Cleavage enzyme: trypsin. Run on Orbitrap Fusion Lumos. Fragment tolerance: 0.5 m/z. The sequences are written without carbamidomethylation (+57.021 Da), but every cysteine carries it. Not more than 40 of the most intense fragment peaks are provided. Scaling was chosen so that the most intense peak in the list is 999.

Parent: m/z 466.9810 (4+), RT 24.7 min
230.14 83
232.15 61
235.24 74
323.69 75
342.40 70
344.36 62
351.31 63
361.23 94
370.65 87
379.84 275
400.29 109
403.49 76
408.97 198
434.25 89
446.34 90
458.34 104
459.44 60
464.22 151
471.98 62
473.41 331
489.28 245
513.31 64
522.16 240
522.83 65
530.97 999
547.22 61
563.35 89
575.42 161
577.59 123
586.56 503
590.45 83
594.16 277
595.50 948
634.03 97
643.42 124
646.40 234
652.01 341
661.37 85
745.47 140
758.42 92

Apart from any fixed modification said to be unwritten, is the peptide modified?
No, none to report.

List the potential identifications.
VYNGELEDEEIDRRK [secure, 99%]

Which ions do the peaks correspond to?
344.36 -> y5²⁺, 408.97 -> y6²⁺, 473.41 -> y7²⁺, 530.97 -> y8²⁺, 595.50 -> y9²⁺, 652.01 -> y10²⁺, 434.25 -> b4, 563.35 -> b5, 403.49 -> b7²⁺, 646.40 -> b11²⁺, 235.24 -> a2

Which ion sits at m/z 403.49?
The peak at m/z 403.49 is assigned to b7²⁺, which represents the first 7 residues (VYNGELE), charge 2+.

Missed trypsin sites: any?
2 missed, following R13 and R14.

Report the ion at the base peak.
That peak, m/z 530.97, is y8²⁺: the last 8 residues (DEEIDRRK), charge 2+.